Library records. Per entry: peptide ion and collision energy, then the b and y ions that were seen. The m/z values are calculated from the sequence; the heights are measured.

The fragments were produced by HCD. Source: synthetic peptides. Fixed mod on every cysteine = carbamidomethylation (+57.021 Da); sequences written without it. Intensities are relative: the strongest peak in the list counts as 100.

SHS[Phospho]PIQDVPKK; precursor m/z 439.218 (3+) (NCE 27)
147.11	8	y1+
186.63	5	y3++
225.10	22	b2+
236.17	11	y4++
275.21	6	y2+
293.68	3	y5++
301.62	6	b5++
357.71	17	y6++
365.65	7	b6++
372.26	100	y3+
392.10	18	b3+
414.25	1	y7++
423.16	12	b7++
462.78	7	y8++
471.33	21	y4+
489.15	1	b4+
546.28	2	y9++
586.36	66	y5+
602.23	66	b5+
714.41	37	y6+
730.29	6	b6+
845.32	30	b7+
944.39	3	b8+

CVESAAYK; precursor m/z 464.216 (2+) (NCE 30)
147.11	43	y1+
260.11	36	b2+
310.18	54	y2+
381.21	21	y3+
389.15	5	b3+
452.25	14	y4+
539.28	45	y5+
668.33	100	y6+
767.39	14	y7+

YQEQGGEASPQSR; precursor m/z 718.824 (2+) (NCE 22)
175.12	5	y1+
262.15	10	y2+
292.13	100	b2+
390.21	2	y3+
421.17	41	b3+
487.26	94	y4+
508.74	2	y10++
549.23	33	b4+
573.26	30	y11++
574.29	58	y5+
606.25	13	b5+
637.29	14	y12++
645.33	47	y6+
663.27	6	b6+
774.37	13	y7+
792.32	20	b7+
831.40	23	y8+
863.35	23	b8+
888.42	69	y9+
950.39	34	b9+
1016.48	38	y10+
1145.52	73	y11+
1175.50	3	b11+
1262.53	3	b12+

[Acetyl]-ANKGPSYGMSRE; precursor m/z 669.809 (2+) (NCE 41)
148.06	11	y1+
228.10	8	b2+
304.16	6	y2+
391.19	6	y3+
413.21	17	b4+
415.18	4	y7++
522.23	6	y4+
556.26	4	y10++
579.26	23	y5+
742.32	18	y6+
829.35	19	y7+
926.40	60	y8+
948.42	3	b9+
983.43	100	y9+
1111.52	6	y10+

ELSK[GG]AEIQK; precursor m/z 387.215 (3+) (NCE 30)
147.11	41	y1+
194.63	3	y3++
243.13	7	b2+
275.17	40	y2+
294.67	3	y5++
388.26	65	y3+
415.74	8	y6++
459.26	10	y7++
517.30	52	y4+
572.30	3	b4+
588.34	100	y5+
643.34	5	b5+

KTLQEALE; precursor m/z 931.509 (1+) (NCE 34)
148.06	17	y1+
230.15	17	b2+
261.14	18	y2+
332.18	7	y3+
343.23	24	b3+
461.22	7	y4+
471.29	30	b4+
589.28	12	y5+
600.34	52	b5+
671.37	100	b6+
784.46	93	b7+

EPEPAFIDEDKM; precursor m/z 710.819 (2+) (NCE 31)
150.06	14	y1+
227.10	73	b2+
278.15	28	y2+
356.15	6	b3+
393.18	27	y3+
449.20	3	y7++
522.22	24	y4+
524.24	6	b5+
533.25	100	y9++
597.77	3	y10++
637.25	99	y5+
646.30	14	y11++
750.33	82	y6+
897.40	83	y7+
968.44	26	y8+
1065.49	95	y9+
1194.53	10	y10+

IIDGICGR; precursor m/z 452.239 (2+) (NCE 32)
175.12	7	y1+
227.18	8	b2+
232.14	2	y2+
342.20	1	b3+
392.17	8	y3+
399.22	1	b4+
505.26	3	y4+
562.28	54	y5+
677.30	100	y6+
790.39	22	y7+

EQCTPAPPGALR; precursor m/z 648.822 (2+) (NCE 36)
175.12	6	y1+
258.11	9	b2+
288.20	1	y2+
305.69	14	y6++
389.73	2	y8++
416.26	2	y4+
418.14	4	b3+
513.31	9	y5+
610.37	42	y6+
681.40	8	y7+
778.46	100	y8+
879.50	13	y9+
1039.54	14	y10+